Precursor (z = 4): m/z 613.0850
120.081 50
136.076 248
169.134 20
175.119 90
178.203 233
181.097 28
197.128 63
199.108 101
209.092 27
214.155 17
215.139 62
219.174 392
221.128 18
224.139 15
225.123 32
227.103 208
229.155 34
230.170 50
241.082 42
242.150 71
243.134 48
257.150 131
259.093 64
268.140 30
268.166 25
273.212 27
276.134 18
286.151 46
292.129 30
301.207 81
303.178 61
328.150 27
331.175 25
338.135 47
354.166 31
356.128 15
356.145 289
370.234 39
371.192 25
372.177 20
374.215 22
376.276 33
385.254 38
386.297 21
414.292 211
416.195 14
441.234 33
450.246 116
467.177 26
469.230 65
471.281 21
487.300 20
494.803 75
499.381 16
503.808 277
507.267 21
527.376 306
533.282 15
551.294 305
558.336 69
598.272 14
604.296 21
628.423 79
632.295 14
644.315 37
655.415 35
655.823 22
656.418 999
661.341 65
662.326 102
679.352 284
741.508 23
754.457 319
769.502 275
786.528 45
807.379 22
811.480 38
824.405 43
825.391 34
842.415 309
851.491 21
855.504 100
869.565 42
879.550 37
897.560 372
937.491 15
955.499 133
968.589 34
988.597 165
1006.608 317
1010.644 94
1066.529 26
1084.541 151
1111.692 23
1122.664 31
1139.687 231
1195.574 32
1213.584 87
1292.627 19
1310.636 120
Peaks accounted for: y1 +R = 175.119; y2 +Q = 303.178; y3 +F = 450.246; y4 +T = 551.294; y5 +Q = 679.352; y6 +Y = 842.415; y7 +L = 955.499; y8 +E = 1084.541; y9 +E = 1213.584; y10 +P = 1310.636; y10 2+ = 655.823; b1 +(+229.16)-A = 301.207; b2 +L = 414.292; b3 +L = 527.376; b4 +E = 656.418; b5 +L = 769.502; b6 +Q = 897.560; b7 +L = 1010.644; b8 +E = 1139.687; y2-NH3 = 286.151; y4-H2O = 533.282; y5-H2O = 661.341; y5-NH3 = 662.326; y5-H2O 2+ = 331.175; y6-H2O = 824.405; y6-NH3 = 825.391; y7-H2O = 937.491; y8-H2O = 1066.529; y9-H2O = 1195.574; y10-H2O = 1292.627; b6-H2O = 879.550; b8-NH3 = 1122.664; a1 = 273.212; a2 = 386.297; a3 = 499.381; a4 = 628.423; a5 = 741.508; a6 = 869.565; a8 = 1111.692; internal EP-CO = 199.108; internal EP-H2O = 209.092; internal LQ-CO = 214.155; internal LE-CO = 215.139; internal LE-H2O = 225.123; internal EP = 227.103; internal EE-H2O = 241.082; internal LQ = 242.150; internal LE = 243.134; internal EE = 259.093; internal FQ = 276.134; internal YQ = 292.129; internal EPE-H2O = 338.135; internal EEL-H2O = 354.166; internal EPE = 356.145; internal ELQ = 371.192; internal EEL = 372.177; internal LEPE = 469.230; internal PEELY = 632.295; imm(F) = 120.081; imm(Y) = 136.076; whole tag = 230.170
Leading candidate: (+229.16)-ALLELQLEPEELYQTFQR
Estimated confidence: toss-up
Lower-ranked matches: (+229.16)-ALLELQLEPEEIYQTFQR (toss-up)
The sequence fits with Ile and with Leu.

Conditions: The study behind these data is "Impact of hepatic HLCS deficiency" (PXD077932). Source species: Mus musculus. Enzyme used for proteolysis: trypsin. Fragmentation was carried out by HCD, with Orbitrap Fusion Lumos as the instrument.